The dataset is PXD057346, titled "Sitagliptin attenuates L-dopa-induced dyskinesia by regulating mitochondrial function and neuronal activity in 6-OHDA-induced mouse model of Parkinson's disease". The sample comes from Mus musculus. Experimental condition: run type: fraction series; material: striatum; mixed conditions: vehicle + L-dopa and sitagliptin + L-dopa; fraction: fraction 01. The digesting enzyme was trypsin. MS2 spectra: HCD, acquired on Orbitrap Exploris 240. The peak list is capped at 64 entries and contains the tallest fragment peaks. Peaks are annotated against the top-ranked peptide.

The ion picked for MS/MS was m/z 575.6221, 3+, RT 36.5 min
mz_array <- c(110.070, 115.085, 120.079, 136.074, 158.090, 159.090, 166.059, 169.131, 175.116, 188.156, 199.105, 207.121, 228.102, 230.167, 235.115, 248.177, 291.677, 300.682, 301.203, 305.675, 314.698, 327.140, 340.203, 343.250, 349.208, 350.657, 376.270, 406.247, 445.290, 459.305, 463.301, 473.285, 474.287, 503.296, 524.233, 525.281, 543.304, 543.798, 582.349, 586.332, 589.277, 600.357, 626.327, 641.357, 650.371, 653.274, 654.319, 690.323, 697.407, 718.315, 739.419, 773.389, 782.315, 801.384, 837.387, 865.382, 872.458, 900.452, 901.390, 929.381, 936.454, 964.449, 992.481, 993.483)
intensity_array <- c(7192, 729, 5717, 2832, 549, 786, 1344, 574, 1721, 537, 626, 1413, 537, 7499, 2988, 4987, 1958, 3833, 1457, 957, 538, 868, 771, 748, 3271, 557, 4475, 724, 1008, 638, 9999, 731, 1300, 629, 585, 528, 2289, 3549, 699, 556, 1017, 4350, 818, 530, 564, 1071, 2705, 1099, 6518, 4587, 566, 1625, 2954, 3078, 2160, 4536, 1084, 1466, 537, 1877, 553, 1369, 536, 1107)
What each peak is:
y1: 376.27
y2: 463.30
y3: 600.36
y3++: 300.68
y4: 697.41
y4++: 349.21
b2: 524.23
b3: 653.27
b4: 782.32
b5: 929.38
y2-H2O: 445.29
y3-H2O: 582.35
y3-H2O++: 291.68
y4-H2O++: 340.20
b3-CH4SO: 589.28
b4-CH4SO: 718.32
b5-CH4SO: 865.38
b6-CH4SO: 964.45
a5: 901.39
int PH-CO: 207.12
int PH: 235.12
immonium H: 110.07
immonium F: 120.08
intact tag: 230.17
Candidate peptides: {"(tmt)-M(ox)M(ox)EEFVPHSK(tmt)": "99%"}
Molecular formula: C70[13C]8H123N15[15N]2O22S2 | Monoisotopic mass: 1723.8679 Da | Mass error: -13.6 ppm | Explained intensity: 62% | Backbone bonds with an ion: 8 of 9 | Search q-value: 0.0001 | Source protein: Nck-associated protein 1 (Nckap1, P28660) | Residues: 192-201 | Order not fixed by the main ion series: M1-M2